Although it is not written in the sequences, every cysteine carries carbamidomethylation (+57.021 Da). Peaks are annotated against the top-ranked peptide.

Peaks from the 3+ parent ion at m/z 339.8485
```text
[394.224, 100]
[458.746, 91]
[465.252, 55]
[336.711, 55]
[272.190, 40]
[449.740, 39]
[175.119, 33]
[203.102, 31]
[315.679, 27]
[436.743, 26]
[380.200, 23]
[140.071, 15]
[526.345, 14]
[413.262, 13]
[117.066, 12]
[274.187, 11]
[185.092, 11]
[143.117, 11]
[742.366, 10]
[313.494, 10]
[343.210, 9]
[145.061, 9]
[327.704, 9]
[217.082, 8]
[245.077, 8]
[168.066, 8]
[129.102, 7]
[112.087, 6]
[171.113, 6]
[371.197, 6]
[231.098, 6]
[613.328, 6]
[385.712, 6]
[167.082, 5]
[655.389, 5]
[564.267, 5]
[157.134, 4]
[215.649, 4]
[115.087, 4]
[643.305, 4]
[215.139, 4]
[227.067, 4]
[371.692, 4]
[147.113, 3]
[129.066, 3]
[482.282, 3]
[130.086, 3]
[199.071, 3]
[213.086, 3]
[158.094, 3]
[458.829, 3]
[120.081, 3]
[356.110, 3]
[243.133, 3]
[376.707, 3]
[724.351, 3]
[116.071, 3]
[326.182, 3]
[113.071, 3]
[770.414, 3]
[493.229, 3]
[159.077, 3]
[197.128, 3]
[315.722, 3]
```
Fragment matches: 175.119 y(1), 274.187 y(2), 215.649 y(3)²⁺, 272.190 y(4)²⁺, 336.711 y(5)²⁺, 394.224 y(6)²⁺, 458.746 y(7)²⁺, 231.098 b(2), 158.094 y(1)-NH3, 413.262 y(3)-NH3, 526.345 y(4)-NH3, 655.389 y(5)-NH3, 327.704 y(5)-H2O²⁺, 770.414 y(6)-NH3, 385.712 y(6)-NH3²⁺, 449.740 y(7)-H2O²⁺, 213.086 b(2)-H2O, 203.102 a(2), 215.139 internal EL-CO, 217.082 internal ED-CO, 227.067 internal ED-H2O, 243.133 internal EL, 245.077 internal ED, 112.087 R-NH3 immonium
First choice: TEDELRVR
Posterior probability: 99%
Elemental formula: C41H72N14O16
Explained intensity: 60%
Cleavages seen: 7 of 7

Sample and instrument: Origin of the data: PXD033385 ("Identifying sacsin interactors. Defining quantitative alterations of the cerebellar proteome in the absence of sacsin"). The study covers Homo sapiens and Mus musculus. Sample conditions: strain: C57BL/6; material: cerebellum; genotype: Sacs knockout; extract: whole tissue lysate (8 M urea); method: Orbitrap Exploris 480. Proteins were proteolysed with trypsin. Spectra were acquired by HCD fragmentation.